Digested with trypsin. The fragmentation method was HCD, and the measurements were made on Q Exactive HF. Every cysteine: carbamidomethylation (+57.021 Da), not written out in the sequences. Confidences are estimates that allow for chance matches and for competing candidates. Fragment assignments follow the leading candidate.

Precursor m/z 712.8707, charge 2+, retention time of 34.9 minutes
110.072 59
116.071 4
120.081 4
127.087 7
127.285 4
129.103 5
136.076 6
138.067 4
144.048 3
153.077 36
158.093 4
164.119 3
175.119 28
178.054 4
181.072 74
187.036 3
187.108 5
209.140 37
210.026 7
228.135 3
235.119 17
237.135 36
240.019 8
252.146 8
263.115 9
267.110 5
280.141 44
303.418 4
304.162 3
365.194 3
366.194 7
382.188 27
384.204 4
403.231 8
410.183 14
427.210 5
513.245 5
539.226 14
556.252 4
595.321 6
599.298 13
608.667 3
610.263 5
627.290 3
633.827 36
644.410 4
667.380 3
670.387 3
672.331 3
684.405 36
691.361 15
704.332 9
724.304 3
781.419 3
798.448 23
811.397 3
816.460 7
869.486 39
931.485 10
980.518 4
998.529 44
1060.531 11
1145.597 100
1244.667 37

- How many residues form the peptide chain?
  Residue count: 12.

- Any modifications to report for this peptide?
  Yes, it is modified: carbamylation on the N-terminus.

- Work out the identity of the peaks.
  175.12  y1 +R
304.16  y2 +E
403.23  y3 +V
684.41  y6 +PAI
798.45  y7 +N
869.49  y8 +A
998.53  y9 +E
1145.60  y10 +F
1244.67  y11 +V
181.07  b1 +[+43.0058]-H
280.14  b2 +V
427.21  b3 +F
556.25  b4 +E
627.29  b5 +A
158.09  y1-NH3
667.38  y6-NH3
781.42  y7-NH3
980.52  y9-H2O
724.30  b6-NH3
153.08  a1
252.15  a2
599.30  a5
110.07  imm(H)
120.08  imm(F)

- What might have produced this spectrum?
  [+43.0058]-HVFEANPAIVER
Assignment confidence: 90%
Could also be: nothing close

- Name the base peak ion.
  Peak m/z 1145.597 -> y10: the last 10 residues (FEANPAIVER), charge 1+.

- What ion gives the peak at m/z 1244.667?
  Peak m/z 1244.667 -> y11: the last 11 residues (VFEANPAIVER), charge 1+.